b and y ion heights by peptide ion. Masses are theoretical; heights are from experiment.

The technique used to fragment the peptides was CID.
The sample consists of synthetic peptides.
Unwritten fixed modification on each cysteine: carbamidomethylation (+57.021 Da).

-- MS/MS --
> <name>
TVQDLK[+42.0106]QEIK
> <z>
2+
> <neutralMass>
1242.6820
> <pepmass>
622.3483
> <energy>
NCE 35
peak_mz  rel_int  annotation
201.123  5  b2
260.197  4  y2
329.182  3  b3
389.239  7  y3
444.209  3  b4
492.753  1  b8 2+
517.298  15  y4
522.290  100  y8 2+
557.293  7  b5
571.824  3  y9 2+
687.404  21  y5
727.398  7  b6
800.488  6  y6
855.457  7  b7
915.515  25  y7
984.500  6  b8
1043.573  31  y8
1097.584  18  b9

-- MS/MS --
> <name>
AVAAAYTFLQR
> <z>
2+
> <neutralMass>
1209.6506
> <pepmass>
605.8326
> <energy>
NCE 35
peak_mz  rel_int  annotation
175.119  3  y1
242.150  14  b3
303.178  28  y2
313.187  22  b4
384.224  43  b5
416.262  28  y3
449.743  2  y7 2+
485.261  2  y8 2+
520.780  40  y9 2+
547.287  41  b6
563.330  48  y4
570.314  1  y10 2+
648.335  26  b7
664.378  57  y5
795.404  15  b8
827.441  100  y6
898.478  50  y7
908.488  28  b9
969.515  20  y8
1036.546  17  b10
1040.552  24  y9

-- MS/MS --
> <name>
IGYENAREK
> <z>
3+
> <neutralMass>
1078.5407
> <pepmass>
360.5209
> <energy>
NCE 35
peak_mz  rel_int  annotation
171.113  5  b2
309.172  2  y5 2+
373.693  4  y6 2+
455.225  51  y7 2+
467.225  2  b8 2+
483.736  100  y8 2+
617.337  1  y5

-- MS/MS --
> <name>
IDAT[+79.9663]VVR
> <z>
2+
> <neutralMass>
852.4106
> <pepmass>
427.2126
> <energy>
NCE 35
peak_mz  rel_int  annotation
175.119  17  y1
229.118  66  b2
274.187  36  y2
277.639  6  y4 2+
300.155  12  b3
313.157  6  y5 2+
370.671  51  y6 2+
373.256  26  y3
481.169  4  b4
554.270  14  y4
580.238  6  b5
625.307  100  y5
679.306  2  b6
740.334  64  y6

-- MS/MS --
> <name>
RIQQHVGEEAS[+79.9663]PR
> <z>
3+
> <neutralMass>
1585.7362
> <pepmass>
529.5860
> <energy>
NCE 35
peak_mz  rel_int  annotation
175.119  8  y1
255.607  3  y4 2+
272.172  100  y2
332.188  47  b5 2+
381.722  46  b6 2+
384.650  1  y6 2+
398.251  5  b3
410.233  9  b7 2+
413.161  6  y7 2+
439.170  2  y3
462.695  6  y8 2+
474.754  21  b8 2+
510.207  8  y4
539.275  9  b9 2+
574.794  3  b10 2+
639.250  3  y5
658.293  6  b11 2+
659.283  1  y11 2+
663.369  33  b5
706.820  2  b12 2+
715.825  2  y12 2+
762.437  4  b6
768.292  2  y6
825.314  34  y7
924.382  4  y8

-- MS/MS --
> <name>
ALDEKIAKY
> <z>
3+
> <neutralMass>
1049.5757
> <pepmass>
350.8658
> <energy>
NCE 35
peak_mz  rel_int  annotation
182.081  6  y1
185.128  15  b2
247.652  2  y4 2+
279.150  2  b5 2+
300.155  13  b3
335.692  4  b6 2+
376.221  31  y6 2+
381.213  2  y3
433.735  100  y7 2+
435.258  6  b8 2+
490.277  15  y8 2+
494.297  2  y4
557.293  1  b5